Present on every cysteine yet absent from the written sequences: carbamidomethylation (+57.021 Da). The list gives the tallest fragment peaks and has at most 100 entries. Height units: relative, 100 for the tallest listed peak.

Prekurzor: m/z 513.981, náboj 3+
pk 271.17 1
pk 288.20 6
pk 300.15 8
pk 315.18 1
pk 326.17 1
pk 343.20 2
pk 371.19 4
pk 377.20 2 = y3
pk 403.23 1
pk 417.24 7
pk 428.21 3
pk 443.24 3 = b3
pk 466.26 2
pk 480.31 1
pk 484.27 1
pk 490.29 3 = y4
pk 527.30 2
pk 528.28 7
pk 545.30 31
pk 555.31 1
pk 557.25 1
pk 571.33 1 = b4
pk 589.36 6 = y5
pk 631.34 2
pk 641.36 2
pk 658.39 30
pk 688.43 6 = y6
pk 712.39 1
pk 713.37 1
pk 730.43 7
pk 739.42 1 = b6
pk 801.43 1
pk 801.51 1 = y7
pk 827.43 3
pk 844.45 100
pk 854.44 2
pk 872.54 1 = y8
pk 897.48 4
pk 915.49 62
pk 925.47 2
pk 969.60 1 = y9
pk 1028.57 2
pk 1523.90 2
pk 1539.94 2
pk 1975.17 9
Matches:
1. KQWKPALVVLTEK	0.90
Modifications: none; Molecular formula: C73H122N18O18; Calculated mass: 1538.9184 Da; Matched intensity: 8%; Source protein: Beta-1-syntrophin (SNTB1, Q13884); Position in protein: 339-351; Precursor neutral mass: 1538.921 Da; Residues the ladder does not order: K1-W3, T11-K13

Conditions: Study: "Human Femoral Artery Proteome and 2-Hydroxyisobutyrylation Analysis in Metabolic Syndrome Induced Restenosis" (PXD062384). Source organism: Homo sapiens. Peptides were generated by digestion with trypsin. Mass spectrometer used: timsTOF Pro. Processing: isotope clusters collapsed and converted to charge 1; other peaks left as measured.